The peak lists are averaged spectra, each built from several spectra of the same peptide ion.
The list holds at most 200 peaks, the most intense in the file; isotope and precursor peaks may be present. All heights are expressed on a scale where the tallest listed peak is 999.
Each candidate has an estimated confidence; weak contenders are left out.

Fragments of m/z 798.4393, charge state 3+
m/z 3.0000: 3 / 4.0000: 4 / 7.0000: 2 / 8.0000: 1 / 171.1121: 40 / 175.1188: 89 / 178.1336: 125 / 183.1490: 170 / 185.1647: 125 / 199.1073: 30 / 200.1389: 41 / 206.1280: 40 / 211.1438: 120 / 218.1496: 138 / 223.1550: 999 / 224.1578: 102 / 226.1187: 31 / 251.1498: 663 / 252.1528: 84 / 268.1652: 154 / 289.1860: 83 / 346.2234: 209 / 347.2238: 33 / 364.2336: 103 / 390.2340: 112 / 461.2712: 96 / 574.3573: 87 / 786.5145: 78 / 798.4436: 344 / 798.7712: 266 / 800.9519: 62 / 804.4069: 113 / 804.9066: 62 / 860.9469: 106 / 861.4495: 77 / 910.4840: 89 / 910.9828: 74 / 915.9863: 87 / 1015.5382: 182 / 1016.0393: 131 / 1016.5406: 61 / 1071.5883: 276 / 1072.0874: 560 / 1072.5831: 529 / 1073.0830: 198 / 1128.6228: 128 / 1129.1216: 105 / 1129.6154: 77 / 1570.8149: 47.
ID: HIISINDLSRDDLN[Deamidated]LVLATAAK, probability 0.95; else HIISIN[Deamidated]DLSRDDLNLVLATAAK, probability 0.05
Chemical formula: C104H177N29O35; Matched intensity: 82%
Marked peaks, assuming the first: y2-18 200.14, y2 218.15, a2 223.16, a2 iso1 224.16, b2 251.15, b2 iso1 252.15, y3 289.19, b3-18 346.22, b3-18 iso1 347.22, b3 364.23, y4 390.23, y5 461.27, y6 574.36, y8 786.51, prec^3 798.44, prec^3 iso1 798.77, y15^2 800.95, b14^2 804.41, b14^2 iso1 804.91, b15^2 860.95, b15^2 iso1 861.45, b16^2 910.48, b16^2 iso1 910.98, y19^2 1015.54, y19^2 iso1 1016.04, y19^2 iso2 1016.54, y20^2 1072.09, y20^2 iso1 1072.58, y20^2 iso2 1073.08, y21^2 1128.62, y21^2 iso1 1129.12, y21^2 iso2 1129.62

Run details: The sample was obtained from Escherichia coli. These are HCD spectra.